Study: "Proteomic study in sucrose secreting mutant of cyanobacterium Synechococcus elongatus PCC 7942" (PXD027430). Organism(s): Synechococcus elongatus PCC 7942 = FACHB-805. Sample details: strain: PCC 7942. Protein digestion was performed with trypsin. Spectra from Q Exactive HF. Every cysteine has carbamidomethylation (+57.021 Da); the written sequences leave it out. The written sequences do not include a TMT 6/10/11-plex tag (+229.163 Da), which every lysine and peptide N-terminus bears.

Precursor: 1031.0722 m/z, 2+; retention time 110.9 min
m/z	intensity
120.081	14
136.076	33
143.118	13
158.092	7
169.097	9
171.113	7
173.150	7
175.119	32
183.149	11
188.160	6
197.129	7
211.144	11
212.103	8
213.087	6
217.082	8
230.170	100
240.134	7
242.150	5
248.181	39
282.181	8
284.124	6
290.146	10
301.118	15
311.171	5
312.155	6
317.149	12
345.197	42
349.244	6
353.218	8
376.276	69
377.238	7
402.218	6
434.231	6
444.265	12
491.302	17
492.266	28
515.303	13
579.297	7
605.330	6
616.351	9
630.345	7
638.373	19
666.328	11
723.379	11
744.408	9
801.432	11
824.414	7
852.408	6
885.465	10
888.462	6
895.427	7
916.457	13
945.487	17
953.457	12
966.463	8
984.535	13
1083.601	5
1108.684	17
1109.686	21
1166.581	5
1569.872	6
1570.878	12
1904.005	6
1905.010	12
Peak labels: y1 175.119 | y11 1108.684 | y15 1569.872 | b1 377.238 | b2 492.266 | b3 579.297 | b4 666.328 | b5 852.408 | b6 953.457 | y1-NH3 158.092 | a1 349.244 | a5 824.414 | immonium F 120.081 | whole tag 230.170 | y11 M+1 1109.686 | y15 M+1 1570.878
Ranked matches:
  FDSSWTPALAQLLGLGR, probability 90%
Precursor error: +2.0 ppm
Intensity explained: 33%
Observed mass: 2060.130 Da